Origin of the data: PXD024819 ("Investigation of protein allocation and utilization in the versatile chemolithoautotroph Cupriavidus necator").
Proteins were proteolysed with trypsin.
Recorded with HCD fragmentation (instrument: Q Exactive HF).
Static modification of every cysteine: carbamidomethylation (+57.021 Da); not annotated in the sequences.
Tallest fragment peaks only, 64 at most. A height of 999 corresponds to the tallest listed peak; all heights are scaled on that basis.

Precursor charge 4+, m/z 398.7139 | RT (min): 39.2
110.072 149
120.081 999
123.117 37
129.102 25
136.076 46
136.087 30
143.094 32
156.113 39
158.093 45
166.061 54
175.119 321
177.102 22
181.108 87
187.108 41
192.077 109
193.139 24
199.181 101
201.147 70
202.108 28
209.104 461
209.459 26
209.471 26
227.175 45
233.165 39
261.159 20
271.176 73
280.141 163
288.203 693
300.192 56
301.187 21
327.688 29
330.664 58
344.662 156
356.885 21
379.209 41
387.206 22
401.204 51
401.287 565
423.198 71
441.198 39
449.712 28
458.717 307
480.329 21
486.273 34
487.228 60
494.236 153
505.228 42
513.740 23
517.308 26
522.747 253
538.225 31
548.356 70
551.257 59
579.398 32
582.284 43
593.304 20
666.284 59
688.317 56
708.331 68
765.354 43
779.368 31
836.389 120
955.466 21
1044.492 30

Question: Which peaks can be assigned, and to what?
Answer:
H immonium: 110.07
F immonium: 120.08
y1-NH3: 158.09
y1: 175.12
a2: 181.11
int(LL-CO): 199.18
y3²⁺: 201.15
b2: 209.10
int(LL): 227.18
int(FL-CO): 233.17
int(FL): 261.16
y2-NH3: 271.18
b3: 280.14
y2: 288.20
b7²⁺: 344.66
b4: 379.21
b8²⁺: 401.20
y3: 401.29
int(HAVN[+0.9840]): 423.20
b9-H2O²⁺: 449.71
b9²⁺: 458.72
b5: 494.24
b11-H2O²⁺: 513.74
b11²⁺: 522.75
y4: 548.36
b6: 551.26
b7: 688.32
b11: 1044.49

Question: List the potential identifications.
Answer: AHAVN[+0.9840]GHLDAGFLLR
Match probability: 95%

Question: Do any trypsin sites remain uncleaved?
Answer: No missed cleavages.

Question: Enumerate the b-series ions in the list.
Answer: b2, b3, b4, b5, b6, b7, b8, b9 and b11.